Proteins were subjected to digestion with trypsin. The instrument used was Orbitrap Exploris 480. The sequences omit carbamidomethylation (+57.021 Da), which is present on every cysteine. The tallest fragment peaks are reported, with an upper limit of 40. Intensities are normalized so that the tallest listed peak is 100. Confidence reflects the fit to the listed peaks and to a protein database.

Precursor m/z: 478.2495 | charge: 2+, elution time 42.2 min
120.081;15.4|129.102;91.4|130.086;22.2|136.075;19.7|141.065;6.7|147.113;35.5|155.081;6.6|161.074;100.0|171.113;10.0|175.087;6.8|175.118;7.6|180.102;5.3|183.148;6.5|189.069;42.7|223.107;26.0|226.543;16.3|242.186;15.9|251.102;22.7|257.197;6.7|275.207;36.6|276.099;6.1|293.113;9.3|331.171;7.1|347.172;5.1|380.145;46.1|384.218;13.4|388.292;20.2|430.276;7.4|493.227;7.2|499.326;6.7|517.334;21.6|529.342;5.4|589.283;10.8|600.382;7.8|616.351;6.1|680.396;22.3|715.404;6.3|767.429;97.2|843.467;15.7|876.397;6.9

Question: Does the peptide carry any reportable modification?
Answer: No modifications to list.

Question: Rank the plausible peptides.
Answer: GMSYEIKK
Probability correct: 99%
Close rivals: none close

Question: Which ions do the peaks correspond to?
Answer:
  147.11 y1
  275.21 y2
  388.29 y3
  517.33 y4
  680.40 y5
  767.43 y6
  384.22 y6 2+
  189.07 b2
  276.10 b3
  129.10 y1-H2O
  130.09 y1-NH3
  257.20 y2-H2O
  499.33 y4-H2O
  161.07 a2
  223.11 int SY-CO
  242.19 int IK
  251.10 int SY
  293.11 int YE
  380.15 int SYE
  493.23 int SYEI
  136.08 imm Y

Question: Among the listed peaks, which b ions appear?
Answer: b2 and b3.

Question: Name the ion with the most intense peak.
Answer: Peak m/z 161.074 -> a2: the first 2 residues (GM), charge 1+, minus CO.

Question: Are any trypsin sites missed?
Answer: 1 (after K7).

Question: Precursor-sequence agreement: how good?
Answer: Theoretical m/z = 478.2495, thus error = 0.0 ppm.